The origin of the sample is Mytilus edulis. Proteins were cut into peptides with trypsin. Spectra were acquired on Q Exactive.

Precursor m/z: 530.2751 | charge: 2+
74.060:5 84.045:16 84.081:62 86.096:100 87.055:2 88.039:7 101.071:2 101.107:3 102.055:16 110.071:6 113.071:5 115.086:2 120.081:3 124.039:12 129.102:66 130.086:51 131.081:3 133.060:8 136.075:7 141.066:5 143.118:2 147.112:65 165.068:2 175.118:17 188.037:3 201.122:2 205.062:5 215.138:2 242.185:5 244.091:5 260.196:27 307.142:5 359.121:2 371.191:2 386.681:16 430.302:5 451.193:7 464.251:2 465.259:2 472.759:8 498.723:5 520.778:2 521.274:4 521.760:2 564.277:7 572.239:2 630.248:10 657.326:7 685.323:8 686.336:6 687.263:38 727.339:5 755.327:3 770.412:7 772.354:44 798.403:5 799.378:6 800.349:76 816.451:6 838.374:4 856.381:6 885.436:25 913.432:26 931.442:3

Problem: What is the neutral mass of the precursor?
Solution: 1058.536 Da, from (m/z − 1.00728) × 2.

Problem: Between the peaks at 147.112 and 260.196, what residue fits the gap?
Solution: Gap of 113.084 observed, consistent with residue mass 113.084 for leucine or isoleucine (L/I).

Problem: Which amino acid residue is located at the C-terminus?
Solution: K, lysine.

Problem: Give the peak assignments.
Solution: 86.096 (imm(L/I)); 800.349 (b7+); 129.102 (y1-H2O+); 147.112 (y1+); 84.081 (imm(K-NH3)); 130.086 (y1-NH3+); 772.354 (a7+); 687.263 (b6+); 260.196 (y2+); 913.432 (b8+); 885.436 (a8+); 84.045 (imm(Q-NH3)); 630.248 (b5+); 472.759 (y8++); 88.039 (a1+); 816.451 (y7+); 242.185 (y2-H2O+); 244.091 (b2+); 430.302 (y4+); 521.274 (parent-H2O++); 101.107 (imm(K)); 521.760 (parent-NH3++); 359.121 (b3+); 464.251 (y8-NH3++); 101.071 (imm(Q))

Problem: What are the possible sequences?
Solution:
1) DQDRDGILK | 99%

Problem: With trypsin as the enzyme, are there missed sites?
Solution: No cut occurred after R4, so the count is 1.